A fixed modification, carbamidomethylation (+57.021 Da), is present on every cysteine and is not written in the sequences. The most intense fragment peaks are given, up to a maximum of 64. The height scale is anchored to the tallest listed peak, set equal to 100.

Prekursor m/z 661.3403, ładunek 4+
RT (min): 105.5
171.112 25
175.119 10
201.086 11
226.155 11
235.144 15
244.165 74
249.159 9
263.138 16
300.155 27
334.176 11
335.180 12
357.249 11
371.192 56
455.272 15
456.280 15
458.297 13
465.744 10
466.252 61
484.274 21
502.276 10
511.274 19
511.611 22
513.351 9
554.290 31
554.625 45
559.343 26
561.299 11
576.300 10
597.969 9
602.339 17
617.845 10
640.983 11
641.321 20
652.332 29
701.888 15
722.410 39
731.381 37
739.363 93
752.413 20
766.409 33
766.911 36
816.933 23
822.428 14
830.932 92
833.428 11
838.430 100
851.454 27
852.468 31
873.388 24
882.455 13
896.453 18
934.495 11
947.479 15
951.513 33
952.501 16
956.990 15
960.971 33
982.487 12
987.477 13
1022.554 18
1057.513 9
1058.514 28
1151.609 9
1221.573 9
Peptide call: RQGIFEPHRLPAEEMEYTTLPK
Confidence in the match: 99%
Mods: none
Chemical formula: C118H184N32O35S
Monoisotopic mass: 2641.3323 Da
Mass error: -0.1 ppm
Neutral mass: 2641.332 Da
Ions assigned: 244.165: y2; 357.249: y3; 458.297: y4; 559.343: y5; 722.410: y6; 851.454: y7; 982.487: y8; 455.272: b4; 602.339: b5; 731.381: b6; 561.299: b9^2; 617.845: b10^2; 701.888: b12^2; 766.409: b13^2; 511.274: b13^3; 830.932: b14^2; 554.290: b14^3; 896.453: b15^2; 597.969: b15^3; 960.971: b16^2; 640.983: b16^3; 226.155: y2-H2O; 947.479: b8-H2O; 511.611: b13^3 isotope; 554.625: b14^3 isotope; 641.321: b16^3 isotope; 766.911: b13^2 isotope
Another precursor seems to contribute: GLEAIVSWPGHR (2+), giving 171.112: b2; 175.119: y1; 300.155: b3; 371.192: b4; 466.252: y4; 484.274: b5; 652.332: y5; 739.363: y6; 838.430: y7; 951.513: y8; 1022.554: y9

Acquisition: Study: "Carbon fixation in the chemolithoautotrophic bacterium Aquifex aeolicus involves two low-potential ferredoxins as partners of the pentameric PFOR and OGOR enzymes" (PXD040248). Organism(s): Aquifex aeolicus. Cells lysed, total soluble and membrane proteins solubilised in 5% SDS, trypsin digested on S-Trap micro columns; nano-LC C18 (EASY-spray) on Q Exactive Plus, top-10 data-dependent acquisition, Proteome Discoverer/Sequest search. Conditions of this sample: strain: VF5; material: cells; medium: SME mineral medium with H2/CO2 and thiosulfate; time: late exponential phase; extract: soluble fraction. Digestion was done with trypsin. For these spectra the fragmentation method was HCD.